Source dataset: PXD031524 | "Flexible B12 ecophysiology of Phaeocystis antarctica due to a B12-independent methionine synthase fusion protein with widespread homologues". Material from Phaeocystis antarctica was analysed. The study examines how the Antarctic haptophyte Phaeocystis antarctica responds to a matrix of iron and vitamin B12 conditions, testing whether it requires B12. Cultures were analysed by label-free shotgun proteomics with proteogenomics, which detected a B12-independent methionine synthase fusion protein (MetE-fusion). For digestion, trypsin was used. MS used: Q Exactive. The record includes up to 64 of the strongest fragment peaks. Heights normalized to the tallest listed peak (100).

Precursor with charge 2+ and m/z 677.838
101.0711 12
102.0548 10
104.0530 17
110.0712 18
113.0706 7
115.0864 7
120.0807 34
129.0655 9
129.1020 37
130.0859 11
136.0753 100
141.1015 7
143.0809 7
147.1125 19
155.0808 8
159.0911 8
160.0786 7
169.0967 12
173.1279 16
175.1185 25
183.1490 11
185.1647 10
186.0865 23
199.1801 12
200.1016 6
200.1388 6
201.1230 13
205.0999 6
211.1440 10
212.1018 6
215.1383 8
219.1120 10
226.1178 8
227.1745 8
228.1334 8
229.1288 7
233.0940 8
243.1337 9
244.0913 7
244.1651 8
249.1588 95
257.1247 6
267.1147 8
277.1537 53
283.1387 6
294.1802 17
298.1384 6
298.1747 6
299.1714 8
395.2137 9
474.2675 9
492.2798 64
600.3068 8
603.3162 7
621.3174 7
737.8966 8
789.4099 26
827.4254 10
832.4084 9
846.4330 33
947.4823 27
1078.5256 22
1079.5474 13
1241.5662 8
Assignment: IYMTGPAEPTFK
Certainty: almost certain
Modifications: none; Elemental formula: C63H95N13O18S; Calculated monoisotopic mass: 1353.6639 Da; Share of listed intensity explained: 64%; Bonds covered: 8 of 11; Protein's organism: Phaeocystis antarctica
Peaks accounted for: 136.08 = Imm-Y, 249.16 = a2, 492.28 = y4, 277.15 = b2, 129.10 = y1-H2O, 120.08 = Imm-F, 846.43 = y8, 947.48 = y9, 789.41 = y7, 1078.53 = y10, 147.11 = y1, 104.05 = Imm-M, 294.18 = y2, 169.10 = PA internal, 130.09 = y1-NH3, 102.05 = Imm-E, 395.21 = y7^2+, 474.27 = y4-H2O, 226.12 = GPA internal, 233.09 = MT internal, 155.08 = GP internal, 141.10 = PA-CO internal, 621.32 = y5, 603.32 = y5-H2O, 298.14 = PAE internal, 205.10 = MT-CO internal